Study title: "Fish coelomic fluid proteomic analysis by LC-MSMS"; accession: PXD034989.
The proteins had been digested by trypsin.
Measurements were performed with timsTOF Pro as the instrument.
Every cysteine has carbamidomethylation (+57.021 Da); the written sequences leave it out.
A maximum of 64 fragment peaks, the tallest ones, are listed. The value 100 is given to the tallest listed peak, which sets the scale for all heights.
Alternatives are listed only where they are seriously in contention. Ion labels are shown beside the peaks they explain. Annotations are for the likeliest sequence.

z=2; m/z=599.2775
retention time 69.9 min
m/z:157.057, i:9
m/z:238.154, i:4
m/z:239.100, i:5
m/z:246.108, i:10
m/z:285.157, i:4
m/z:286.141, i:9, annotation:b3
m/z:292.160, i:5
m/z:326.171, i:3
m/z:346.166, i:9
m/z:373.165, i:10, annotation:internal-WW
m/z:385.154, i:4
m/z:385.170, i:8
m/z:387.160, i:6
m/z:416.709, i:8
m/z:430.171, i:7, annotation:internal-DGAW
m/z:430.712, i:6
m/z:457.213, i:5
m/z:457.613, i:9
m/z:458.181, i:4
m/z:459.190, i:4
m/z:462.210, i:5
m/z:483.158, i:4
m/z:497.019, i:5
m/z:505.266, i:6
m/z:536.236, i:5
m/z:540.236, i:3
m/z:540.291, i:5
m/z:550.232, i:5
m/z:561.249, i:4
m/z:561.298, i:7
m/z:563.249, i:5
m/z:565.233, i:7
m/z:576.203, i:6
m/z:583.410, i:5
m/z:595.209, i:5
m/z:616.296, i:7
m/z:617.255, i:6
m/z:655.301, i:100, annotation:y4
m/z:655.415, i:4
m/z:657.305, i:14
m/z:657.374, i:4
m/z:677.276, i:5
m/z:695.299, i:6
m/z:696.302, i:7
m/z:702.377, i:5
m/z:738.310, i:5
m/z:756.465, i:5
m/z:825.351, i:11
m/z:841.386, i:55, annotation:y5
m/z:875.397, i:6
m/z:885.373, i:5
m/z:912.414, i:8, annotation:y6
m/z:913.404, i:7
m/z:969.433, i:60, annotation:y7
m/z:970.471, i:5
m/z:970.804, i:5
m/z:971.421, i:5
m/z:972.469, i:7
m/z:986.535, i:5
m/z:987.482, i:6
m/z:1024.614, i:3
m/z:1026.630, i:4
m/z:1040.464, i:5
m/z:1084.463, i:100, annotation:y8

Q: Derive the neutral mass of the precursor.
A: Neutral mass = 2 × (m/z − 1.00728) = 1196.540 Da.

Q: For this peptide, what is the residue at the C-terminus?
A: Arginine, written R.

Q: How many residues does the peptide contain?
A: Number of residues: 9.

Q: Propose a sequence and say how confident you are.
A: IDGAWWYMR - very strong, 99%

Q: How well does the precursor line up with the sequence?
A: The theoretical value, m/z 599.2791, yields a relative error of -2.7 ppm.

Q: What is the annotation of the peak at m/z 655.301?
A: The peak at m/z 655.301 is the ion y4, which here means the last 4 residues (WYMR), charge 1+.

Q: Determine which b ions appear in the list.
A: b3.